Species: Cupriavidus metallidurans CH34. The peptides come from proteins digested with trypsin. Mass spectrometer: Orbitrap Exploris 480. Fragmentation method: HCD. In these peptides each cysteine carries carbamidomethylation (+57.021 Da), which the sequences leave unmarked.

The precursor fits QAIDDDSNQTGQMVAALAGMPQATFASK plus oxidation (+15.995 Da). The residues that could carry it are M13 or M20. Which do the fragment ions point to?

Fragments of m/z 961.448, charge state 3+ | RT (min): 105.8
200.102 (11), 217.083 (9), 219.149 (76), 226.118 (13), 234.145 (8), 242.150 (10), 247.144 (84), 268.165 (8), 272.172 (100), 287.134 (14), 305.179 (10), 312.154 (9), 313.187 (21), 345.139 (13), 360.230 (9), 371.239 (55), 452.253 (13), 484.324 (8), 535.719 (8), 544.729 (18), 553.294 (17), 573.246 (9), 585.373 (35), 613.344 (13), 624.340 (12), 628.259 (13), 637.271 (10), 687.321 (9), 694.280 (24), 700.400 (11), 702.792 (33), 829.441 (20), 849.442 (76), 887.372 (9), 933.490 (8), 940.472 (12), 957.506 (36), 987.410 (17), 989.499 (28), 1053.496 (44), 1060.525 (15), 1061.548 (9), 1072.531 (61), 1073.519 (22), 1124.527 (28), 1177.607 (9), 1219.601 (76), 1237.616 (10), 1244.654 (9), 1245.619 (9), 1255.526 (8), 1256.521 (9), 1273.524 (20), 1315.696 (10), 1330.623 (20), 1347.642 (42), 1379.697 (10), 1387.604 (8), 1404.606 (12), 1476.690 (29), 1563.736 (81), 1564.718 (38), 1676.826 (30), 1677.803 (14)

Fits M20, not M13: y10 at 1053.496, y11 at 1124.527 and y14 at 1379.697. Result: site M20, QAIDDDSNQTGQMVAALAGM(+15.99)PQATFASK.

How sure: near certain
Labelled peaks: b2 200.102 | y2 234.145 | int(VAA) 242.150 | int(QTG) 287.134 | y3 305.179 | b3 313.187 | y4 452.253 | y5 553.294 | y6 624.340 | y8 849.442 | b9 987.410 | y10-CH4SO 989.499 | y10 1053.496 | y21-H2O++ 1060.525 | y11 1124.527 | y12-H2O 1219.601 | y12 1237.616 | y13-CH4SO 1244.654 | b12-H2O 1255.526 | b12-NH3 1256.521 | b12 1273.524 | y14-CH4SO 1315.696 | y14 1379.697
Likely interfering peptide: FVISEQFDQEDTIVPR [z=2] - b2 247.144 | y2 272.172 | y3 371.239 | y4 484.324 | y5 585.373 | y6 700.400 | y7 829.441 | y11 1347.642 | y12 1476.690